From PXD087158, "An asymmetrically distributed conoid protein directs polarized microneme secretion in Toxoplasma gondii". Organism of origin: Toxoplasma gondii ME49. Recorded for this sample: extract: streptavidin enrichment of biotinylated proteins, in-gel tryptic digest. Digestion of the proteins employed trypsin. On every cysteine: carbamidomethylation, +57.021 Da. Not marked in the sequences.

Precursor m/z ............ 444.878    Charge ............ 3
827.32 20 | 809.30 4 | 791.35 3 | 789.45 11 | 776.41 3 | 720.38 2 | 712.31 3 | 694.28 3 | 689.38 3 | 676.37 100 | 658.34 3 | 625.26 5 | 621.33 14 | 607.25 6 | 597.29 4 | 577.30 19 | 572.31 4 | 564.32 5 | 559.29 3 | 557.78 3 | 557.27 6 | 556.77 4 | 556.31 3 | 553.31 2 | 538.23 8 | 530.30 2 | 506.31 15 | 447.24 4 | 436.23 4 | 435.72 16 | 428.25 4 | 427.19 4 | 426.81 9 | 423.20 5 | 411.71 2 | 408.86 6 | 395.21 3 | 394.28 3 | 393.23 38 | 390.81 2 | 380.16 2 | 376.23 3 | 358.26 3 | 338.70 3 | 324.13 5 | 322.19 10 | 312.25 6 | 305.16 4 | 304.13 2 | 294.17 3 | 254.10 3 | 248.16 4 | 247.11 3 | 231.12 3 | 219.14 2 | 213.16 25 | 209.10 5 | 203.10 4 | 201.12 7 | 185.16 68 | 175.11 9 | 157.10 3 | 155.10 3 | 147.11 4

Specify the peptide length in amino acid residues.
The peptide has 12 residues.

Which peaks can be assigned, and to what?
- 203.10: b4-H2O++
- 209.10: b2
- 304.13: b6-H2O++
- 305.16: y2-NH3
- 322.19: y2
- 324.13: b3
- 393.23: y3
- 423.20: b4
- 506.31: y4
- 538.23: b5
- 621.33: y5
- 625.26: b6
- 694.28: b7-H2O
- 809.30: b8-H2O
- 827.32: b8

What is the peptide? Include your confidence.
AHDVDSSDIAFR (almost certain, 99%)

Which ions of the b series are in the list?
b2, b3, b4, b5, b6 and b8.

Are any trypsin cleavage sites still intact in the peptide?
None present.